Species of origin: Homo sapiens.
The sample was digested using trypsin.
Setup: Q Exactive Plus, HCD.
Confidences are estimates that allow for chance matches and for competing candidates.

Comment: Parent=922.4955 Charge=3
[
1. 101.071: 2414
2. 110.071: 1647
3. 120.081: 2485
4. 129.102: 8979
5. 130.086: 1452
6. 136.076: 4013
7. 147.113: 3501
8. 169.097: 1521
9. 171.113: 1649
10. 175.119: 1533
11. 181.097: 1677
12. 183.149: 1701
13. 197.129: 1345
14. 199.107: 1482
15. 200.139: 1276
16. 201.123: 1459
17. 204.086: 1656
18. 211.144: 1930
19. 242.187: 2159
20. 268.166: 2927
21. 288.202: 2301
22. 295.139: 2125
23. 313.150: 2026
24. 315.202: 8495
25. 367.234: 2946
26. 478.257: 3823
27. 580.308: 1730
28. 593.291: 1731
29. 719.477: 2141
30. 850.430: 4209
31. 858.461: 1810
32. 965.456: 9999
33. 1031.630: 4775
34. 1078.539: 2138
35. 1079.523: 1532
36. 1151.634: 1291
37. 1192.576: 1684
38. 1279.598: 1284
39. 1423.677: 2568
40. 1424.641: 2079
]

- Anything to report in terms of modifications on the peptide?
  Yes, it carries deamidation on N19.

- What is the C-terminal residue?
  That is lysine (K).

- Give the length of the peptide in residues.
  27 residues.

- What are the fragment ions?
  y1 147.113; y3 315.202; y4 478.257; y5 593.291; y8 850.430; y9 965.456; y10 1078.539; y11 1192.576; y12 1279.598; y14 1423.677; b2 242.187; b7 719.477; b10 1031.630; y1-H2O 129.102; y1-NH3 130.086; y2-H2O 200.139; y2-NH3 201.123; int. AP 169.097; int. VA 171.113; int. PT-H2O 181.097; int. PL-CO 183.149; int. PV 197.129; int. PT 199.107; int. PL 211.144; int. PVA 268.166; int. PSQ-H2O 295.139; int. PSQ 313.150; int. PVAPSQ 580.308; immonium Q 101.071; immonium Y 136.076

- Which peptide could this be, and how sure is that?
  LKPLPVAPSQPTLGSSNIN(deam)GSIDYPAK
Match probability: 99%
Next best: none found

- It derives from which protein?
  Zinc finger protein 217 (ZNF217, O75362), residues 861 to 887.

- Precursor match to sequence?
  The deviation from the calculated m/z of 922.4955 is 0.0 ppm.